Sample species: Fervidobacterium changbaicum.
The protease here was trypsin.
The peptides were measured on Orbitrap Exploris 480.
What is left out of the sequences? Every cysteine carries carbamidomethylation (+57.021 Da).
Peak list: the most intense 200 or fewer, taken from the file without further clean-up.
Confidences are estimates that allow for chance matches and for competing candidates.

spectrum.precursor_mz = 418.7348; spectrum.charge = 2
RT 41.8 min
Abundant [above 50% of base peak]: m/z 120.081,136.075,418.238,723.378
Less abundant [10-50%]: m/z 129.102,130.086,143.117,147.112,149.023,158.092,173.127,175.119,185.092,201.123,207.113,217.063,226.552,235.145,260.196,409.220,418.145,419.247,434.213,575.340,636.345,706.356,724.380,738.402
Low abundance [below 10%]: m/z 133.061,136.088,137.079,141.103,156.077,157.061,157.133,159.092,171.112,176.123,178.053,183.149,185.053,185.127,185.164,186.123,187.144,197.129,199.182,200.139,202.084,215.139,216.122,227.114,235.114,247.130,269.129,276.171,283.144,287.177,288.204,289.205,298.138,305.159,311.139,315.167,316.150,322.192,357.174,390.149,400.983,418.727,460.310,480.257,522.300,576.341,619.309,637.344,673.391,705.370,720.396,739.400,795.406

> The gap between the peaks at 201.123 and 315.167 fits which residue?
The gap equals 114.044 and corresponds to asparagine (N), which has a residue mass of 114.043.

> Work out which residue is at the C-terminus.
Residue: arginine (R).

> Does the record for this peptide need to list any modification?
Nope.

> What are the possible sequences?
ISNLSFR (99%)

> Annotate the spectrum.
175.12 y1 | 322.19 y2 | 409.22 y3 | 522.30 y4 | 636.35 y5 | 723.38 y6 | 201.12 b2 | 315.17 b3 | 158.09 y1-NH3 | 305.16 y2-NH3 | 705.37 y6-H2O | 706.36 y6-NH3 | 298.14 b3-NH3 | 173.13 a2 | 287.18 a3 | 120.08 imm. F | 176.12 y1 iso1 | 637.34 y5 iso1 | 724.38 y6 iso1

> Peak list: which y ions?
y1, y2, y3, y4, y5 and y6.